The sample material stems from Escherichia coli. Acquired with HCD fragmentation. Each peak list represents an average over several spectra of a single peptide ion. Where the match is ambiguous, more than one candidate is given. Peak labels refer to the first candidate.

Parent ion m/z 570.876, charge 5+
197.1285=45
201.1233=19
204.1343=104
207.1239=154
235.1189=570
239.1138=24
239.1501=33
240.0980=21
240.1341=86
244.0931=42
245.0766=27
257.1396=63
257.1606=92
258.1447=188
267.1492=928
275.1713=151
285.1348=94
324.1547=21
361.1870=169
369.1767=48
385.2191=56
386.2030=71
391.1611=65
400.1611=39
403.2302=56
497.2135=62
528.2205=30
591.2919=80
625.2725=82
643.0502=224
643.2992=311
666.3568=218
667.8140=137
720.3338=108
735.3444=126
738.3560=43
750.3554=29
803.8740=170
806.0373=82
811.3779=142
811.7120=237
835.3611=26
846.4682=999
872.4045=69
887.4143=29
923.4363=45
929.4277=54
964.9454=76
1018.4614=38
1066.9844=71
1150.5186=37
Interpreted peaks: y20^3 13C (811.7120), y2-NH3 (258.1447), y13^2 (803.8740), y2 (275.1713), y20^3 (811.3779), y12^2 (735.3444), y6 (720.3338), y2-H2O (257.1606), int(PHFDQ) (625.2725), y5 (591.2919), y16^2 (964.9454), y3-NH3 (386.2030), y14^2 (872.4045), int(FDQ) (391.1611), int(PHFD) (497.2135), y3 (403.2302), y3-H2O (385.2191), y15^2 (929.4277), int(PHFDQI) (738.3560), int(HFD) (400.1611), y10 (1150.5186), int(HFDQ) (528.2205), y7 (835.3611)
Best hit: LAPHFDQIANHHYRPAFDEGMQQK - confident, 99%
Theoretical neutral mass: 2849.3456 Da | Cleavages seen: 12 of 23 | Stretches of unproven order: L1-H4, F5-I8, Y13-R14, P15-F17, G20-M21, Q23-K24